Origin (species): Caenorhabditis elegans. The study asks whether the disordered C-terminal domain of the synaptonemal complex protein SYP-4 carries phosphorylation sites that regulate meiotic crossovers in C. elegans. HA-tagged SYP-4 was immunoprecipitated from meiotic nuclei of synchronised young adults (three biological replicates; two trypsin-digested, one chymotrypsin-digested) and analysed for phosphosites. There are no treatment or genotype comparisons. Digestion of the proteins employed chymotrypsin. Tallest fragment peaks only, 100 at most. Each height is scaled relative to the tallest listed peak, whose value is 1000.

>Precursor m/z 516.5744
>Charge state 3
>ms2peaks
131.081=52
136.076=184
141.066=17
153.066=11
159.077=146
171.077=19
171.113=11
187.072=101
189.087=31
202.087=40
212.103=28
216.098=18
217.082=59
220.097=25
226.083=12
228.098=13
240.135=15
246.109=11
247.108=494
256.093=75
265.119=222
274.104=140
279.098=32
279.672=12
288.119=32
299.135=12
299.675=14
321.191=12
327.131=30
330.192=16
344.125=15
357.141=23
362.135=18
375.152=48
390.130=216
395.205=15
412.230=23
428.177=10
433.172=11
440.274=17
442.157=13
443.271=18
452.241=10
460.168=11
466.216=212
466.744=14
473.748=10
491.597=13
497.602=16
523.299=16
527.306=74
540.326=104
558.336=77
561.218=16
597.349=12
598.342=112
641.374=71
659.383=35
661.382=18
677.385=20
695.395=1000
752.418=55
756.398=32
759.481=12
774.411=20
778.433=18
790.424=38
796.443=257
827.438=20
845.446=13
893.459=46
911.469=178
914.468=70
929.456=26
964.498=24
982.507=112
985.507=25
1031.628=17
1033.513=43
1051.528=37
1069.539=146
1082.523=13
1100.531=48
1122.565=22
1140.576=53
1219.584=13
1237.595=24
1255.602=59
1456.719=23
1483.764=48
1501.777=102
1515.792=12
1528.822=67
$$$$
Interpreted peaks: 440.27 (y3) | 527.31 (y4) | 598.34 (y5) | 299.68 (y5 2+) | 695.40 (y6) | 796.44 (y7) | 911.47 (y8) | 982.51 (y9) | 1069.54 (y10) | 1140.58 (y11) | 1255.60 (y12) | 677.39 (y6-H2O) | 778.43 (y7-H2O) | 893.46 (y8-H2O) | 964.50 (y9-H2O) | 1051.53 (y10-H2O) | 1122.57 (y11-H2O) | 1237.60 (y12-H2O) | 390.13 (b3-H2O) | 265.12 (a2) | 131.08 (int AS-CO) | 141.07 (int AS-H2O) | 159.08 (int AS) | 187.07 (int DA) | 189.09 (int DT-CO) | 217.08 (int DT) | 256.09 (int DAS-H2O) | 274.10 (int DAS) | 279.10 (int YD) | 288.12 (int ADT) | 375.15 (int SADT) | 412.23 (int PASR) | 443.27 (int ASRK) | 540.33 (int PASRK) | 136.08 (imm Y)
First choice: EYDASADTPASRKH
Match confidence: confident, 99%
Could also be: none in contention
Modifications: none
Theoretical neutral mass: 1546.7012 Da
Precursor mass error: +0.1 ppm
Matched intensity: 64%
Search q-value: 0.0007
From protein: Nop domain-containing protein (nol-58, O45012)
Measured neutral mass: 1546.701 Da
Termini: one end was not made by the enzyme
Residues whose order the peaks leave open: E1-Y2, R12-H14